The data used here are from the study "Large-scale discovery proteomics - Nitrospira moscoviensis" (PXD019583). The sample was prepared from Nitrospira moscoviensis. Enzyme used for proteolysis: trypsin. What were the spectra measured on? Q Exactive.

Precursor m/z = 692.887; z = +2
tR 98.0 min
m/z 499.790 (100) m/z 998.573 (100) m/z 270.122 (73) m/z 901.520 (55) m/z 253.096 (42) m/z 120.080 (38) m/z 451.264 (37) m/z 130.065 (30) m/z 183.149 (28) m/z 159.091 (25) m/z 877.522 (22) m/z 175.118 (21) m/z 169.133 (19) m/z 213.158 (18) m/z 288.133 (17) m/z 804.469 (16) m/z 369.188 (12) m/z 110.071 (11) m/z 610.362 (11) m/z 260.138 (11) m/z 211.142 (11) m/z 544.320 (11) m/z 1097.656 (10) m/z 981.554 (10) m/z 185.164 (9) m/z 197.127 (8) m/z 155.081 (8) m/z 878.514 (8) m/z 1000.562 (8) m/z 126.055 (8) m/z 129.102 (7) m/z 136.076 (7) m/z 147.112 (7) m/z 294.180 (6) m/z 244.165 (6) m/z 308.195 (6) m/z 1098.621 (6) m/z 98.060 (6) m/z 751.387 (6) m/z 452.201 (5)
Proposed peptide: WTVPPIFNALAR, confident, 99%
Modified residues: none
Calculated monoisotopic mass: 1383.7663 Da
Explained intensity: 72%
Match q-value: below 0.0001
Neutral mass: 1383.759 Da
Fragment assignments: 499.790 -> y9²⁺; 998.573 -> y9; 270.122 -> b2-H2O; 901.520 -> y8; 120.080 -> F immonium; 451.264 -> y8²⁺; 183.149 -> int PI-CO; 159.091 -> W immonium; 175.118 -> y1; 169.133 -> int VP-CO; 288.133 -> b2; 804.469 -> y7; 369.188 -> b3-H2O; 260.138 -> a2; 211.142 -> int PI; 544.320 -> y5; 981.554 -> y9-NH3; 197.127 -> int VP; 294.180 -> int VPP; 308.195 -> int PPI